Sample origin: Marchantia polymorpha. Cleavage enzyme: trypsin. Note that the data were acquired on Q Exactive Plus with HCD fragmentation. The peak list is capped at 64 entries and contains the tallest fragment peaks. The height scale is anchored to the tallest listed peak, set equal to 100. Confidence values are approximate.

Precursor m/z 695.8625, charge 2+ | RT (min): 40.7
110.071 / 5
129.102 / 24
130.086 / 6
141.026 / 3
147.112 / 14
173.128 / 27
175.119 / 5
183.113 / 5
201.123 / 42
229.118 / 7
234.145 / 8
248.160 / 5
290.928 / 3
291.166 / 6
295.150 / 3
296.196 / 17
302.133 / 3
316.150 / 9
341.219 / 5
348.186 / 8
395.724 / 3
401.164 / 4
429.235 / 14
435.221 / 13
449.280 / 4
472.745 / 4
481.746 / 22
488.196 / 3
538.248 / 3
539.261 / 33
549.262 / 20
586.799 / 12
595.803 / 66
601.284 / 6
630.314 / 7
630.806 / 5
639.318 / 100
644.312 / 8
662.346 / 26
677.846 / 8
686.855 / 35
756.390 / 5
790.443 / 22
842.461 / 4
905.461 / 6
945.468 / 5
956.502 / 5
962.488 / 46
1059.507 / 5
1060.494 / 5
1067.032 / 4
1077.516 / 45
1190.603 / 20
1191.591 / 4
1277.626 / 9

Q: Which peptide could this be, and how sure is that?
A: LSLDGDKLNSGGSK
Assignment confidence: high, 99%

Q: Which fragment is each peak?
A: 129.102 is y1-H2O; 130.086 is y1-NH3; 147.112 is y1; 173.128 is a2; 183.113 is b2-H2O; 201.123 is b2; 229.118 is int LD; 234.145 is y2; 291.166 is y3; 296.196 is b3-H2O; 316.150 is int SLD; 348.186 is y4; 395.724 is y8^2; 401.164 is int LDGD; 429.235 is b4; 435.221 is y5; 472.745 is y10-H2O^2; 481.746 is y10^2; 539.261 is y11^2; 549.262 is y6; 586.799 is y12-H2O^2; 595.803 is y12^2; 601.284 is b6; 630.314 is y13-H2O^2; 630.806 is y13-NH3^2; 639.318 is y13^2; 662.346 is y7; 686.855 is precursor-H2O^2; 790.443 is y8; 842.461 is b8; 905.461 is y9; 945.468 is y10-NH3; 956.502 is b9; 962.488 is y10; 1059.507 is y11-H2O; 1060.494 is y11-NH3; 1077.516 is y11; 1190.603 is y12; 1277.626 is y13

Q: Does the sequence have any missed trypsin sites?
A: missed=1; after K7.

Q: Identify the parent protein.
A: Sucrose-phosphate synthase (Mp_3g02650, A0AAF6AWS0), residues 736 to 749 (shared; other genes: 1).

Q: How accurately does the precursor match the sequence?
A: The calculated m/z is 695.8623, so the error is +0.3 ppm.